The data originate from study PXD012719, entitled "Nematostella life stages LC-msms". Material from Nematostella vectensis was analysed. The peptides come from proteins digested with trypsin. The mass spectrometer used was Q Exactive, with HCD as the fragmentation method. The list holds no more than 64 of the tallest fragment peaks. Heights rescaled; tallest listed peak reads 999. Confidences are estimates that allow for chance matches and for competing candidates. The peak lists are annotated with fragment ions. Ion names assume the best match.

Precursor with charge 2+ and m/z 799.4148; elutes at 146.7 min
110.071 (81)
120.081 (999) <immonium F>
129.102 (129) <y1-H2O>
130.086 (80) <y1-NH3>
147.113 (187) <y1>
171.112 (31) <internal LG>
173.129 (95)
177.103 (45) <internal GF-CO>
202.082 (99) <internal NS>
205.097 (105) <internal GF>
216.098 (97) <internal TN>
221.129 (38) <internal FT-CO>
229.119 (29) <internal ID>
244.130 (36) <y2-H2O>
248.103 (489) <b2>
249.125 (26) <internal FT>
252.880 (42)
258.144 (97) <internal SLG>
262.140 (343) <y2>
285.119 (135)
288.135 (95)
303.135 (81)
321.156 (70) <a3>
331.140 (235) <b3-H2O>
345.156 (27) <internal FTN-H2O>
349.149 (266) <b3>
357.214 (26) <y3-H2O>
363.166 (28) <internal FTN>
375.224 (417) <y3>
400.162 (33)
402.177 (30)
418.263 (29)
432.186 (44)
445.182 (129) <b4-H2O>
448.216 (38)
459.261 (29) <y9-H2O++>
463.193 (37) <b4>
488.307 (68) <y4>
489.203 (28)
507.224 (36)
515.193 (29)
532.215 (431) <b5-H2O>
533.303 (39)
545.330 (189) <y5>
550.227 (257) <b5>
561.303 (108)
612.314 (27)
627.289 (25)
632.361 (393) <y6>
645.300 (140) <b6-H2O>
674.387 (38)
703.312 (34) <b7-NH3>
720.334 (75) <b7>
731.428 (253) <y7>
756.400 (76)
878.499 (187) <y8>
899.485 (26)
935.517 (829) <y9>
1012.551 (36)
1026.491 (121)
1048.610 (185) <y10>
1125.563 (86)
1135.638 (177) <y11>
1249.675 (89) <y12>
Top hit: [+43.0058]-GFTNSLGFVSGIIDK 90%
PTMs: carbamylation on the N-terminus
Elemental formula: C72H112N18O23
Precursor mass error: +0.2 ppm
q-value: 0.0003
From protein: Uncharacterized protein (NEMVEDRAFT_v1g247512, A7SUN8)
Residues: 64-78
Protein's organism: Nematostella vectensis
Observed mass: 1596.815 Da